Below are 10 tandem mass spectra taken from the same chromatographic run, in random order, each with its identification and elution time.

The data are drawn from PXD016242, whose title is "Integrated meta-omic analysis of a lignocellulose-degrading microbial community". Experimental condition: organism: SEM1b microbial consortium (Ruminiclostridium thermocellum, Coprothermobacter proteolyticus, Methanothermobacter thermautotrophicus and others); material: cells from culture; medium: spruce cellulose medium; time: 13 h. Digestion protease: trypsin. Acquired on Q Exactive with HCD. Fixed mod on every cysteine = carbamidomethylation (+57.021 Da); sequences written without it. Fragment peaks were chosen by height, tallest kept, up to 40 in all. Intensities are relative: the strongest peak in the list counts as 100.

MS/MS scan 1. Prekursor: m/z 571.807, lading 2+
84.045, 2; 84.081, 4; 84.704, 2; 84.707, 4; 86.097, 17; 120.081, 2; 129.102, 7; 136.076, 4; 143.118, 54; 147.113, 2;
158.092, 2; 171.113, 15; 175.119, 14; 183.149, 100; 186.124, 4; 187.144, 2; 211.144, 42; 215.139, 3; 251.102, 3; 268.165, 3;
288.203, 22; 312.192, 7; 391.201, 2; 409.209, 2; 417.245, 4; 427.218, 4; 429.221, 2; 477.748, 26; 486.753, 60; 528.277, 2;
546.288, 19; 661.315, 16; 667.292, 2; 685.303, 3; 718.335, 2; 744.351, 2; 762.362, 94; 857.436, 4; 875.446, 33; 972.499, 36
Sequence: AVPLTDEEIR (confidence 0.99)
Peak labels: 183.149 (internal-PL-CO), 762.362 (y6), 486.753 (y8++), 143.118 (a2), 211.144 (internal-PL), 972.499 (y8), 875.446 (y7), 477.748 (y8-H2O++), 288.203 (y2), 546.288 (y4), 86.097 (imm. L/I), 661.315 (y5), 171.113 (b2), 175.119 (y1), 312.192 (internal-PLT), 427.218 (internal-PLTD), 417.245 (y3), 857.436 (y7-H2O), 268.165 (b3), 215.139 (internal-LT), 685.303 (internal-PLTDEE), 158.092 (y1-NH3), 429.221 (y7-H2O++), 744.351 (y6-H2O), 187.144 (internal-LT-CO), 84.045 (imm. E-H2O), 528.277 (y4-H2O)
Eluted at 18.3 min

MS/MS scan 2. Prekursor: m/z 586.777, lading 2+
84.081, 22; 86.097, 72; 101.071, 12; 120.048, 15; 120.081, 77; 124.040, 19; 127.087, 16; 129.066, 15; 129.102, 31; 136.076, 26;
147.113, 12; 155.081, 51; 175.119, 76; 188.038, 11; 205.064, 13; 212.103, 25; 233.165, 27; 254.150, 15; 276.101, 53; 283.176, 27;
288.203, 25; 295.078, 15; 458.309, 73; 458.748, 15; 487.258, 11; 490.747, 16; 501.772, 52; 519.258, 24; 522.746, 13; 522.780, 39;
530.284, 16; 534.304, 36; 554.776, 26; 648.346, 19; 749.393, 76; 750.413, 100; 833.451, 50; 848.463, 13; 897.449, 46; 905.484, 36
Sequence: AGM[Oxidation]M[Oxidation]YEGLLR (confidence 0.99)
Peak labels: 750.413 (y6), 175.119 (y1), 458.309 (y4), 86.097 (imm. L/I), 276.101 (b3), 833.451 (y7-CH4SO), 897.449 (y7), 136.076 (imm. Y), 554.776 (precursor-CH4SO++), 212.103 (b3-CH4SO), 288.203 (y2), 490.747 (y8-CH4SO++), 129.066 (b2), 522.746 (y8++), 101.071 (a2)
Eluted at 19.1 min

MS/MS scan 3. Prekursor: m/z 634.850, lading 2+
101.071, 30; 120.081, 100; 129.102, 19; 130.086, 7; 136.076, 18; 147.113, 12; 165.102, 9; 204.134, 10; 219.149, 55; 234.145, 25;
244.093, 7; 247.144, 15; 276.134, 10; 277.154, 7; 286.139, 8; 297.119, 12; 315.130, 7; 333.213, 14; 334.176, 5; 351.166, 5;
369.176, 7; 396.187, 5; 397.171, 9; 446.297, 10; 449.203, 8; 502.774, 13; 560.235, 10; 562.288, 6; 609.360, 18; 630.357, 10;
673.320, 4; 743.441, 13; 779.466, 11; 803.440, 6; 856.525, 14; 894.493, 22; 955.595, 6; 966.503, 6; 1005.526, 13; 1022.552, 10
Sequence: VFQDGIYLVSK (confidence 0.99)
Peak labels: 120.081 (imm. F), 219.149 (a2), 101.071 (imm. Q), 234.145 (y2), 894.493 (y8), 129.102 (y1-H2O), 136.076 (imm. Y), 609.360 (y5), 247.144 (b2), 333.213 (y3), 1005.526 (y9-NH3), 502.774 (y9-H2O++), 147.113 (y1), 779.466 (y7), 446.297 (y4), 1022.552 (y9), 276.134 (internal-FQ), 286.139 (internal-DGI), 449.203 (internal-DGIY), 130.086 (y1-NH3), 277.154 (internal-IY), 244.093 (internal-QD), 334.176 (internal-GIY)
Eluted at 29.5 min

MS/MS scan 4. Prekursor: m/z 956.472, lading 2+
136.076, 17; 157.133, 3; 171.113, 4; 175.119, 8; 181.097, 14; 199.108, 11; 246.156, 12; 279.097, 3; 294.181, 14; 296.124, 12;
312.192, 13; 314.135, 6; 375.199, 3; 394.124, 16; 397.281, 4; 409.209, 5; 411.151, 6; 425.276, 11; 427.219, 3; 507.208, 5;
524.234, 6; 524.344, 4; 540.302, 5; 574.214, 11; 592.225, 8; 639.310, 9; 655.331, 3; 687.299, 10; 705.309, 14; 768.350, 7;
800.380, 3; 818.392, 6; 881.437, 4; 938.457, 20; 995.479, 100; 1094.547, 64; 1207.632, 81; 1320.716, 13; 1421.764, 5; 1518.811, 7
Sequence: YDDPTILVGGLETYEAR (confidence 0.99)
Peak labels: 995.479 (y9), 1207.632 (y11), 1094.547 (y10), 938.457 (y8), 136.076 (imm. Y), 394.124 (b3), 294.181 (internal-PTI-H2O), 181.097 (internal-PT-H2O), 705.309 (b6), 312.192 (internal-PTI), 1320.716 (y12), 296.124 (internal-DPT-H2O), 246.156 (y2), 199.108 (internal-PT), 425.276 (internal-PTIL), 574.214 (b5-H2O), 687.299 (b6-H2O), 639.310 (y5), 592.225 (b5), 175.119 (y1), 768.350 (y6), 1518.811 (y14), 818.392 (b7), 314.135 (internal-DPT), 1421.764 (y13), 881.437 (y7), 171.113 (internal-GL), 524.344 (internal-PTILV), 375.199 (y3), 427.219 (internal-DPTI), 279.097 (b2), 800.380 (b7-H2O)
Eluted at 44.6 min

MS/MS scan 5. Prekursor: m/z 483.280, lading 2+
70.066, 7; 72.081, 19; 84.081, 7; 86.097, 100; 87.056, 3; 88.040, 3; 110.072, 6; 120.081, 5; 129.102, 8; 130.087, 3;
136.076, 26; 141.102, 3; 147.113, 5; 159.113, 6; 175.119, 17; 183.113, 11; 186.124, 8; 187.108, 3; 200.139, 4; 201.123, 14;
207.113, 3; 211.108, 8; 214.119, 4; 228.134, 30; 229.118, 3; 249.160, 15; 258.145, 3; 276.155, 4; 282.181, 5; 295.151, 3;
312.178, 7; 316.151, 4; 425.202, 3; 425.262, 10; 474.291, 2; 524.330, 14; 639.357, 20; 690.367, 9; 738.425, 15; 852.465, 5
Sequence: LNVDVIHR (confidence 0.99)
Peak labels: 86.097 (imm. L/I), 228.134 (b2), 639.357 (y5), 72.081 (imm. V), 175.119 (y1), 738.425 (y6), 524.330 (y4), 425.262 (y3), 186.124 (internal-NV-CO), 211.108 (b2-NH3), 312.178 (y2), 110.072 (imm. H), 852.465 (y7), 200.139 (a2), 214.119 (internal-NV), 425.202 (b4-NH3), 88.040 (imm. D), 295.151 (y2-NH3), 87.056 (imm. N)
Eluted at 15.4 min

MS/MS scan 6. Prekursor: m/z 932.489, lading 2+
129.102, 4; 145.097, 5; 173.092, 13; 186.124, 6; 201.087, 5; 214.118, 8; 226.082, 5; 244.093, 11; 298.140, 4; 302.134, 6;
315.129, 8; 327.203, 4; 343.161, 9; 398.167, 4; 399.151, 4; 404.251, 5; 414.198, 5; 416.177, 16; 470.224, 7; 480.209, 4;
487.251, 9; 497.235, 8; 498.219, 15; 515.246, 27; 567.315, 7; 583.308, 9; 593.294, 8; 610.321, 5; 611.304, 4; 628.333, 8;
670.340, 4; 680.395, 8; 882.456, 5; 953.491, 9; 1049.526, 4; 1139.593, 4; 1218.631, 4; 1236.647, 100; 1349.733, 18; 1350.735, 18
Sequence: TAENVLPSVASDLYSGIK (confidence 0.99)
Peak labels: 1236.647 (y12), 515.246 (b5), 1350.735 (y13 13C), 1349.733 (y13), 416.177 (b4), 498.219 (b5-NH3), 173.092 (b2), 244.093 (internal-EN), 487.251 (a5), 343.161 (internal-ENV), 953.491 (y9), 497.235 (b5-H2O), 680.395 (y6), 315.129 (internal-AEN), 214.118 (internal-NV), 628.333 (b6), 567.315 (y5), 302.134 (b3), 186.124 (internal-NV-CO), 201.087 (internal-AE), 882.456 (y8), 404.251 (y4), 145.097 (a2), 226.082 (internal-EN-H2O), 414.198 (internal-AENV), 610.321 (b6-H2O), 129.102 (y1-H2O), 1218.631 (y12-H2O), 1139.593 (y11), 327.203 (internal-NVL), 398.167 (b4-H2O), 611.304 (b6-NH3), 399.151 (b4-NH3)
Eluted at 41.8 min

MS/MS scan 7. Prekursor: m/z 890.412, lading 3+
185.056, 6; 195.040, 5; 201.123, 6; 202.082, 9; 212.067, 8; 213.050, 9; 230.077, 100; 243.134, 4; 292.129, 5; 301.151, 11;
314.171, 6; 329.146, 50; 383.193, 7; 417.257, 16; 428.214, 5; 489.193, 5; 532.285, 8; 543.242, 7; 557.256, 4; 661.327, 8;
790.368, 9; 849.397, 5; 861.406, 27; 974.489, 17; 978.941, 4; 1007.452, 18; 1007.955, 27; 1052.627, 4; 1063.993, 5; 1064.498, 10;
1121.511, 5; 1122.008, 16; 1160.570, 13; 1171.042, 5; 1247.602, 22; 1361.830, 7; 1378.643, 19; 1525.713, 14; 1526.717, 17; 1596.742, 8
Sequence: DNVVDIGGSDTAFMSWIAEEDKNR (confidence 0.99)
Peak labels: 230.077 (b2), 329.146 (b3), 861.406 (y7), 1007.955 (y18++ 13C), 1247.602 (y10), 1378.643 (y11), 1007.452 (y18++), 974.489 (y8), 1526.717 (y12 13C), 417.257 (y3), 1525.713 (y12), 1160.570 (y9), 301.151 (a3), 1064.498 (y19++ 13C), 790.368 (y6), 213.050 (b2-NH3), 202.082 (a2), 212.067 (b2-H2O), 532.285 (y4), 1596.742 (y13), 661.327 (y5), 543.242 (b5), 314.171 (internal-VVD), 1171.042 (y21++), 1063.993 (y19++), 1121.511 (y20++), 428.214 (b4), 849.397 (y14++), 978.941 (y17++)
Eluted at 50.6 min

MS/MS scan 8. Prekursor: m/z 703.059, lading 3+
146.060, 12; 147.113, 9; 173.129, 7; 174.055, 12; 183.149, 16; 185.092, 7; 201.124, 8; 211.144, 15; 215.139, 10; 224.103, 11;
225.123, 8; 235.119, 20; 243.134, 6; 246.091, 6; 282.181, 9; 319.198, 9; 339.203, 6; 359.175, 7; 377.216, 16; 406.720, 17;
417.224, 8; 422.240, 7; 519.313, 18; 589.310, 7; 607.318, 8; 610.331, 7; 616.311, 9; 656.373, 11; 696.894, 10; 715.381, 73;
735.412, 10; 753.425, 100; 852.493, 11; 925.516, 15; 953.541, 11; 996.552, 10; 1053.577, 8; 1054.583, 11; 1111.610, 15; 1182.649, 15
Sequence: KNMIEVPLAGTTVPHTVTAK (confidence 0.99)
Peak labels: 753.425 (y7), 715.381 (b6), 235.119 (internal-PH), 519.313 (y5), 406.720 (b7++), 377.216 (y7++), 183.149 (internal-PL-CO), 1111.610 (y11), 925.516 (b8), 211.144 (internal-PL), 1182.649 (y12), 852.493 (y8), 656.373 (y6), 953.541 (y9), 1054.583 (y10), 735.412 (y7-H2O), 996.552 (b9), 696.894 (y14++), 215.139 (internal-IE-CO), 282.181 (internal-PLA), 616.311 (b5), 147.113 (y1), 319.198 (y3), 607.318 (internal-PHTVTA), 225.123 (internal-IE-H2O), 201.124 (y2-NH3), 1053.577 (b10), 359.175 (internal-NMI), 246.091 (internal-NM), 243.134 (internal-IE), 339.203 (internal-PLAG)
Eluted at 21.6 min

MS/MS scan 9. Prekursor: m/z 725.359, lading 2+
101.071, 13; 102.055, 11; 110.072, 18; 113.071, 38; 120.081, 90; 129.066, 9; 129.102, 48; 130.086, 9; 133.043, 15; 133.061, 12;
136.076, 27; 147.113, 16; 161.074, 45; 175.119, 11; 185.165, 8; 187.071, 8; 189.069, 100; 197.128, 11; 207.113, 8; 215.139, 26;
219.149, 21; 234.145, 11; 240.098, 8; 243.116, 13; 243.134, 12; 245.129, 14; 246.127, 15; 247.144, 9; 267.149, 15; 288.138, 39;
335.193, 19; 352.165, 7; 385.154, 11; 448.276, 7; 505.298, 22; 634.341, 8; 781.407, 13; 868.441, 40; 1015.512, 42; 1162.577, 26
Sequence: GMVFFSFEGLTSK (confidence 0.99)
Peak labels: 189.069 (b2), 120.081 (imm. F), 129.102 (y1-H2O), 161.074 (a2), 1015.512 (y9), 868.441 (y8), 288.138 (b3), 1162.577 (y10), 215.139 (internal-LT), 505.298 (y5), 219.149 (internal-VF-CO), 335.193 (y3), 147.113 (y1), 781.407 (y7), 234.145 (y2), 102.055 (imm. E), 197.128 (internal-LT-H2O), 130.086 (y1-NH3), 247.144 (internal-VF), 187.071 (internal-EG), 634.341 (y6), 448.276 (y4)
Eluted at 50.1 min

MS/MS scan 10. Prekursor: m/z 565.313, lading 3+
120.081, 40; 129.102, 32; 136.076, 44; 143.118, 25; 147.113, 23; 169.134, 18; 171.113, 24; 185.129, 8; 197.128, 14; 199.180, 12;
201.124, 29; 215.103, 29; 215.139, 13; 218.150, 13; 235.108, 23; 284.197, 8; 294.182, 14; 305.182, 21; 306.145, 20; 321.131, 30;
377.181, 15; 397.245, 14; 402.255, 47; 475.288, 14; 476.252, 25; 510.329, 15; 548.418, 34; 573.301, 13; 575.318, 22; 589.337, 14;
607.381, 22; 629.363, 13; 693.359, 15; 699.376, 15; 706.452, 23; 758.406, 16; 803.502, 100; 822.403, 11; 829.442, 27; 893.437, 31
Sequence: VAAYAVLIAEAM[Oxidation]GLSAK (confidence 0.99)
Peak labels: 136.076 (imm. Y), 129.102 (y1-H2O), 893.437 (y9), 201.124 (y2-NH3), 829.442 (y9-CH4SO), 143.118 (a2), 476.252 (b5), 171.113 (b2), 147.113 (y1), 575.318 (b6), 305.182 (y3), 306.145 (internal-AAY), 758.406 (y8-CH4SO), 377.181 (internal-AAYA), 693.359 (y7), 475.288 (y5), 629.363 (y7-CH4SO), 218.150 (y2), 822.403 (y8), 284.197 (internal-AVL)
Eluted at 48.9 min